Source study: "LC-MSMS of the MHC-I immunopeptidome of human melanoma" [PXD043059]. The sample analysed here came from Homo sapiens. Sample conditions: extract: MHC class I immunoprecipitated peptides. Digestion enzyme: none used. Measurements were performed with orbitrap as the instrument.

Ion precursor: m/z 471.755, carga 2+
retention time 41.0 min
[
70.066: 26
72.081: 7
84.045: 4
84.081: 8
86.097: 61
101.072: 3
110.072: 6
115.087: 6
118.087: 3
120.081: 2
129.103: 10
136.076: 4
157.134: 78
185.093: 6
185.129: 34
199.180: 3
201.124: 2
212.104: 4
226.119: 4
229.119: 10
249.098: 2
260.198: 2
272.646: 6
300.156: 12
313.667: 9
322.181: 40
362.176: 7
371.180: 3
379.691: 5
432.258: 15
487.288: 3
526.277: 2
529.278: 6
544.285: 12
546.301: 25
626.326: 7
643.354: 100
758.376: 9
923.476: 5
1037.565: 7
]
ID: ALDPNGTRV
Probability correct: 0.99
PTMs: none | Monoisotopic mass: 941.4930 Da | Matched intensity: 82% | Source protein: Chromobox protein homolog 8 (CBX8, Q9HC52) | Protein positions: 299-307 | Observed mass: 941.495 Da | Residues the ladder does not order: A1-L2, G6-R8
Peak identities: y(1) = 118.09 | y(4) = 432.26 | y(5) = 546.30 | y(6) = 643.35 | y(6) 2+ = 322.18 | y(7) = 758.38 | y(7) 2+ = 379.69 | b(2) = 185.13 | b(3) = 300.16 | y(5)-NH3 = 529.28 | y(6)-NH3 = 626.33 | y(6)-NH3 2+ = 313.67 | y(7)-NH3 2+ = 371.18 | a(2) = 157.13 | internal LD-CO = 201.12 | internal PN = 212.10 | internal LD = 229.12 | internal PNGTR = 526.28 | imm. P = 70.07 | imm. V = 72.08 | imm. L/I = 86.10